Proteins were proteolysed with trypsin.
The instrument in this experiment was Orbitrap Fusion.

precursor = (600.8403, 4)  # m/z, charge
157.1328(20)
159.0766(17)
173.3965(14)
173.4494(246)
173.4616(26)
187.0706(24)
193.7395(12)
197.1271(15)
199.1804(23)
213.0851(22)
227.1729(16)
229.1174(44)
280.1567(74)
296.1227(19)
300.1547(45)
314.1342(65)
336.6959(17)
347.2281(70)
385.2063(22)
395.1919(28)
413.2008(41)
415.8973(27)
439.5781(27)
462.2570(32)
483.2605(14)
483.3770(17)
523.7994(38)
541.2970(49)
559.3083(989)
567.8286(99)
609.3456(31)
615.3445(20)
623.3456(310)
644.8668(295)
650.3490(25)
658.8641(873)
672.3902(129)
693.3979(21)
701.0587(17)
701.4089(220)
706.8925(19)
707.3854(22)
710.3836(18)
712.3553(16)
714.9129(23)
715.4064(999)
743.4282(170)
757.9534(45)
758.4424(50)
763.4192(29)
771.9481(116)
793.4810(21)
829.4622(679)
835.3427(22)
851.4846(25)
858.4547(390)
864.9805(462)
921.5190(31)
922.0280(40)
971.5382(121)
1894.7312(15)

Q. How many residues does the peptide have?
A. 21 residues.

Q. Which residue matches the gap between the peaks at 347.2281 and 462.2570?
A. The residue mass of aspartate (D) is 115.0269, which matches the gap of 115.0289.

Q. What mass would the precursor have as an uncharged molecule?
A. 2399.332 Da, found by subtracting 1.00728 from the m/z and multiplying the difference by 4.

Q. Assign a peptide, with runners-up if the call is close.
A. VRLYRPFNAQALIDAIPDTVK [99%]

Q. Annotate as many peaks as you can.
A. 159.08 (DA-28 internal); 187.07 (DA internal); 199.18 (LI-28 internal); 213.09 (PD internal); 227.17 (LI internal); 229.12 (ID internal); 280.16 (y5(2+)); 296.12 (PDT-18 internal); 300.15 (IDA internal); 314.13 (PDT internal); 336.70 (y6(2+)); 347.23 (y3); 413.20 (PDTV internal); 415.90 (b10(3+)); 439.58 (b11(3+)); 462.26 (y4); 523.80 (b8(2+)); 541.30 (y5-18); 559.31 (y5); 623.35 (b10(2+)); 650.35 (b11-17(2+)); 658.86 (b11(2+)); 672.39 (y6); 706.89 (b12-17(2+)); 715.41 (b12(2+)); 743.43 (y7); 771.95 (b13(2+)); 829.46 (b14(2+)); 858.45 (y8); 864.98 (b15(2+)); 921.52 (b16(2+)); 922.03 (b16(2+) M+1); 971.54 (y9)

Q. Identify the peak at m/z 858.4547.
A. m/z 858.4547, ion y8, the last 8 residues (DAIPDTVK), charge 1+.

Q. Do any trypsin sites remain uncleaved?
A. 1, located after R2.